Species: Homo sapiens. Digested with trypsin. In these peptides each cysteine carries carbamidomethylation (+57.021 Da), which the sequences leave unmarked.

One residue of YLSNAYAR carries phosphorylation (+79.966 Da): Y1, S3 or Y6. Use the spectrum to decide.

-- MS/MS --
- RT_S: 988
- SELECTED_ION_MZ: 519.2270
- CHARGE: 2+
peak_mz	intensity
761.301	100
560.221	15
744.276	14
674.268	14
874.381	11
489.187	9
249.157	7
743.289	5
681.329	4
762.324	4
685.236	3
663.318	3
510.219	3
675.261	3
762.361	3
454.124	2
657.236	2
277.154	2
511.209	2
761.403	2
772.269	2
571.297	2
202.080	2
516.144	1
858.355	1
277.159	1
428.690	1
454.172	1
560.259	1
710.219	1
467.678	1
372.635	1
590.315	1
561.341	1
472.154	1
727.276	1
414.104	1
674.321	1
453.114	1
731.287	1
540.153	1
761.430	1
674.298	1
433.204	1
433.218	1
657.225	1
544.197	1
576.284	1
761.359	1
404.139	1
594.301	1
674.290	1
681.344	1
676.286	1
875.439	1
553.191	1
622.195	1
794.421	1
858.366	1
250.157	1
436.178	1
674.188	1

The signal assigned to y_3 at 489.187, y_4 at 560.221 and y_5 at 674.268 is compatible with Y6 and not with S3. Ion evidence (y_4 at 560.221, y_5 at 674.268 and y_6 at 761.301) fits Y6, not Y1. Result: site Y6, YLSNAY[Phospho]AR.

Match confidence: secure, 99%
Assigned peaks: a_2 249.157, b_2 277.154, y_6-NH3(2+) 372.635, y_7-H2O(2+) 428.690, y_3-NH3 472.154, y_3 489.187, precursor-H2O(2+) 510.219, y_4 560.221, y_5-NH3 657.236, y_5 674.268, y_6-H2O 743.289, y_6-NH3 744.276, y_6 761.301, y_7 874.381